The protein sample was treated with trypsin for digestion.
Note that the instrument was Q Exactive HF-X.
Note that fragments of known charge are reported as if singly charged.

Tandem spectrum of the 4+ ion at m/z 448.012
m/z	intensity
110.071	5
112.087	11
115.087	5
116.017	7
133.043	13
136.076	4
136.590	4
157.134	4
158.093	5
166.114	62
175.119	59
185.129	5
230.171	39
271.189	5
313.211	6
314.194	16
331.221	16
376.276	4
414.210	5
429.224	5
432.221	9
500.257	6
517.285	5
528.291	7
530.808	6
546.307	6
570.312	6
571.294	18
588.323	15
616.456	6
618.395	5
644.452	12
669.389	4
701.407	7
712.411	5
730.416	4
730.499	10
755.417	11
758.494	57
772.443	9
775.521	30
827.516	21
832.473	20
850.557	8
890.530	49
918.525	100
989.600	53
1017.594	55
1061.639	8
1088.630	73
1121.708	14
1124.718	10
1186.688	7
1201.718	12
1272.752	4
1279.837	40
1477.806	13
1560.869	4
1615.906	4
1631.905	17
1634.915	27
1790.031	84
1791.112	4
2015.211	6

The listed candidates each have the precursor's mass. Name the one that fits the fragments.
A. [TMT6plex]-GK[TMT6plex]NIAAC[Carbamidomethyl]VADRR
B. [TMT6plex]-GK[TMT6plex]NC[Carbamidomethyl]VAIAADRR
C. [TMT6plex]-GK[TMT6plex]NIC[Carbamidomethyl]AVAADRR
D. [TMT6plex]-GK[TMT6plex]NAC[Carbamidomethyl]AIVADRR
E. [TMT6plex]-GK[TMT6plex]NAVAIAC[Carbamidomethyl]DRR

Answer: B, [TMT6plex]-GK[TMT6plex]NC[Carbamidomethyl]VAIAADRR. b and y ions matched to peaks: 7 for A, 14 for B, 9 for C, 8 for D and 5 for E.

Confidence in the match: confident, 99%
Matched peaks: [(112.087, "R-NH3 immonium"), (133.043, "C(cam) immonium"), (157.134, "int. AI-CO"), (158.093, "y1-NH3+"), (166.114, "y2++"), (175.119, "y1+"), (185.129, "int. AI"), (230.171, "whole tag"), (313.211, "y2-H2O+"), (314.194, "y2-NH3+"), (331.221, "y2+"), (414.210, "int. AADR"), (429.224, "y3-NH3+"), (500.257, "y4-NH3+"), (517.285, "y4+"), (570.312, "y5-H2O+"), (571.294, "y5-NH3+"), (588.323, "y5+"), (616.456, "a2+"), (644.452, "b2+"), (701.407, "y6+"), (730.499, "a3+"), (755.417, "y7-NH3+"), (758.494, "b3+"), (772.443, "y7+"), (890.530, "a4+"), (918.525, "b4+"), (989.600, "a5+"), (1017.594, "b5+"), (1088.630, "b6+"), (1201.718, "b7+"), (1272.752, "b8+")]